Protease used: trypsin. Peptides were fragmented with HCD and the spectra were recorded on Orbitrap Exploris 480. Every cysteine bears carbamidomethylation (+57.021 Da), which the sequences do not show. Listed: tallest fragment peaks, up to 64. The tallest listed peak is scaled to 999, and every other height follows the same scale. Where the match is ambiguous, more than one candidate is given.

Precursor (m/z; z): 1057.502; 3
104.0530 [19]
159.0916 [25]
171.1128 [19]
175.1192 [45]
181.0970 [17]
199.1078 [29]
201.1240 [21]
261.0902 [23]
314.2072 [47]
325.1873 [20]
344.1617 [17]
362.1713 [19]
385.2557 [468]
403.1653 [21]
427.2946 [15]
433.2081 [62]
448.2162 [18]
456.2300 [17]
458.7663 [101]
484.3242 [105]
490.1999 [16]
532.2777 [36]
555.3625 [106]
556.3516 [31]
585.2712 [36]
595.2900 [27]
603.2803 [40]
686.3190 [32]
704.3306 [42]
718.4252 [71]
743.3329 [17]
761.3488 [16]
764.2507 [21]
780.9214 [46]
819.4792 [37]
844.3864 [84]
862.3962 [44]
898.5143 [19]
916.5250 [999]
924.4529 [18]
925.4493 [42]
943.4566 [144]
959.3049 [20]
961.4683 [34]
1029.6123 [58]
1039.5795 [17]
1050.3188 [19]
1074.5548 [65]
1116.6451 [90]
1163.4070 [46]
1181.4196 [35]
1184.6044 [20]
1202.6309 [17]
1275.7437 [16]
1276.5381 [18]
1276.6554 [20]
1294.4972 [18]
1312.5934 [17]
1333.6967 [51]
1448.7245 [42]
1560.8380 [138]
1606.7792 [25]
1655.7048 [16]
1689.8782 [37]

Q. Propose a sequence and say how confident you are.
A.
1. AAMESLTGTVIGADSCGTDGCSIPTYAVPLR (0.99)

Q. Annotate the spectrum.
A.
104.0530: M immonium
171.1128: internal IG
175.1192: y1+
181.0970: internal PT-H2O
199.1078: internal PT
201.1240: internal SL
261.0902: internal ME
314.2072: internal TVI
344.1617: internal PTY-H2O
362.1713: internal PTY
385.2557: y3+
403.1653: b4+
433.2081: internal PTYA
458.7663: y8++
484.3242: y4+
490.1999: b5+
532.2777: internal PTYAV
555.3625: y5+
585.2712: b6-H2O+
603.2803: b6+
686.3190: b7-H2O+
704.3306: b7+
718.4252: y6+
743.3329: b8-H2O+
761.3488: b8+
819.4792: y7+
844.3864: b9-H2O+
862.3962: b9+
898.5143: y8-H2O+
916.5250: y8+
943.4566: b10-H2O+
961.4683: b10+
1029.6123: y9+
1074.5548: b11+
1116.6451: y10+
1184.6044: b13-H2O+
1333.6967: y12+
1448.7245: y13+
1606.7792: y15+

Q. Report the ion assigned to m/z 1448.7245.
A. m/z 1448.7245 is y13+: the last 13 residues (DGCSIPTYAVPLR), charge 1+.

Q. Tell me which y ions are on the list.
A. y1, y3, y4, y5, y6, y7, y8, y9, y10, y12, y13 and y15.

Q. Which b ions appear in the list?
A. b4, b5, b6, b7, b8, b9, b10 and b11.

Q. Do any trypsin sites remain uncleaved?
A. Missed cleavages: none.